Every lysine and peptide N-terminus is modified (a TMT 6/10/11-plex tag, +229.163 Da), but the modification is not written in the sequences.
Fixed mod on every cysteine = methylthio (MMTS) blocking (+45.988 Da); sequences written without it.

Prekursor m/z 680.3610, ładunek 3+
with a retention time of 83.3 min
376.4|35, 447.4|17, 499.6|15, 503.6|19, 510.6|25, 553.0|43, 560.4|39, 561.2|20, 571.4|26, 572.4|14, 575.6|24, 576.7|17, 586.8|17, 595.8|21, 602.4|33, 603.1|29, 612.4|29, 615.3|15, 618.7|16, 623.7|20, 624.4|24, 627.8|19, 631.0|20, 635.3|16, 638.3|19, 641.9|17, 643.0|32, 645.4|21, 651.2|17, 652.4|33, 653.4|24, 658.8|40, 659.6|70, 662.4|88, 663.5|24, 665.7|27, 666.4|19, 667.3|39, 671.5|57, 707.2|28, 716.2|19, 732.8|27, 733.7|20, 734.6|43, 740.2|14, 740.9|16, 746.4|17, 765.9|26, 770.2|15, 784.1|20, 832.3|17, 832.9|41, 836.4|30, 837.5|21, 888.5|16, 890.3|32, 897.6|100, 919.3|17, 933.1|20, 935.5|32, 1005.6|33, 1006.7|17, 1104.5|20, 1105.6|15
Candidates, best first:
1) LGLVDYDVVEM[Oxidation]SNLAR: highly likely
Modified residues: oxidation on M11 | Chemical formula: C86[13C]4H148N21[15N]O29S | Calculated mass: 2038.0608 Da | Mass error: +0.2 ppm | Explained intensity: 28% | Cleavages seen: 10 of 15 | Source protein: Adenylyltransferase and sulfurtransferase MOCS3 (MOCS3, O95396) | Location: 109-124
Matched peaks: b8 2+ 553.0; y5 560.4; y10 2+ 575.6; b9 2+ 602.4; b4 612.4; b10 2+ 667.3; b11 2+ 740.9; b12 2+ 784.1; y7 836.4; b14-H2O 2+ 888.5; b14 2+ 897.6; b15 2+ 933.1; y8 935.5; b7 1005.6; b7 iso1 1006.7

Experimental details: Sample: Homo sapiens. Proteins were cut into peptides with trypsin. Instrument: Orbitrap Fusion Lumos; fragmentation: CID. Fragment masses are of low resolution, good to about 0.5 m/z.